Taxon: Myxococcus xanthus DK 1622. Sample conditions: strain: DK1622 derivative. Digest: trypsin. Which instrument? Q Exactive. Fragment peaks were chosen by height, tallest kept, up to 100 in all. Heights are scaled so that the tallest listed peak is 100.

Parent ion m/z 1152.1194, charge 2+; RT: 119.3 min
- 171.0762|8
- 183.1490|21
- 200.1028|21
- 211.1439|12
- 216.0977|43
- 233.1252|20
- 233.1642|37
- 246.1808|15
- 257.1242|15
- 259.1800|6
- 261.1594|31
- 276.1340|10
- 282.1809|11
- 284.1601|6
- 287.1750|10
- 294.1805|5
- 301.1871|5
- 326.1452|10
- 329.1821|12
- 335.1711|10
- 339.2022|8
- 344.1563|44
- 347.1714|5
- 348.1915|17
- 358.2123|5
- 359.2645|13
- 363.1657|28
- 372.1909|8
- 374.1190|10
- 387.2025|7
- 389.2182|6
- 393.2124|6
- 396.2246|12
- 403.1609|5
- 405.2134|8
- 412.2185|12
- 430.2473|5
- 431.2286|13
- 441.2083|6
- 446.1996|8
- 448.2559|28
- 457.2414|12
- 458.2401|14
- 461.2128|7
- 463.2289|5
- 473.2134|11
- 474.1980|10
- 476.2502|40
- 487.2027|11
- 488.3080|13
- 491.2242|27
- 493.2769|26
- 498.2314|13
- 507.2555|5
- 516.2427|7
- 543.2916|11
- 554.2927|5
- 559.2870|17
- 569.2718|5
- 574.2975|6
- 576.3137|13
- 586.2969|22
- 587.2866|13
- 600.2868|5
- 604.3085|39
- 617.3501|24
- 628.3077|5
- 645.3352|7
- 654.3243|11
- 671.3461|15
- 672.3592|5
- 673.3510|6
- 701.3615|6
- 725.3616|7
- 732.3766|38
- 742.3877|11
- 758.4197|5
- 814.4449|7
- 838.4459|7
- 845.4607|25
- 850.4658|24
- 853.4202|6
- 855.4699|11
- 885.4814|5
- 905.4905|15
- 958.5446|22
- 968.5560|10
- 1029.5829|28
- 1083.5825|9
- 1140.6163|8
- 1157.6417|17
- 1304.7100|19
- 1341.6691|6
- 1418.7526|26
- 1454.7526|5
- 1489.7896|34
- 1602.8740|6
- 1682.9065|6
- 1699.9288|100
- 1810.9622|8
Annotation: internal-PI-CO = 183.15 | internal-AQ = 200.10 | internal-PI = 211.14 | internal-SGA = 216.10 | a2 = 233.16 | y2 = 246.18 | internal-GAQ = 257.12 | b2 = 261.16 | internal-FQ = 276.13 | internal-PIA = 282.18 | internal-LSGA = 329.18 | internal-QPI = 339.20 | internal-SGAQ = 344.16 | internal-FQA = 347.17 | b3 = 348.19 | y3 = 359.26 | internal-DEE = 374.12 | b4-H2O = 387.20 | internal-PIAN = 396.22 | b4 = 405.21 | a5 = 448.26 | b5-H2O = 458.24 | internal-ANFQ = 461.21 | b5 = 476.25 | internal-IDEE = 487.20 | y4 = 488.31 | internal-PIANF = 543.29 | a6 = 576.31 | b6-H2O = 586.30 | b6-NH3 = 587.29 | b6 = 604.31 | y5 = 617.35 | internal-PIANFQ = 671.35 | b7 = 701.36 | y6 = 732.38 | b8 = 814.44 | y7 = 845.46 | y15++ = 850.47 | b9 = 885.48 | y16-H2O++ = 905.49 | y8 = 958.54 | y9 = 1029.58 | y10-NH3 = 1140.62 | y10 = 1157.64 | y11 = 1304.71 | y12 = 1418.75 | y13 = 1489.79 | y14 = 1602.87 | y15-NH3 = 1682.91 | y15 = 1699.93 | y16-NH3 = 1810.96
Shortlist:
* FLSGAQPIANFQALIDEELVK (confidence 99%)
Calculated mass: 2302.2209 Da
Precursor error: +1.5 ppm
Bonds covered: 18 of 20
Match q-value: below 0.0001
Species: Myxococcus xanthus
Observed mass: 2302.224 Da
Stretches of unproven order: F1-L2, V20-K21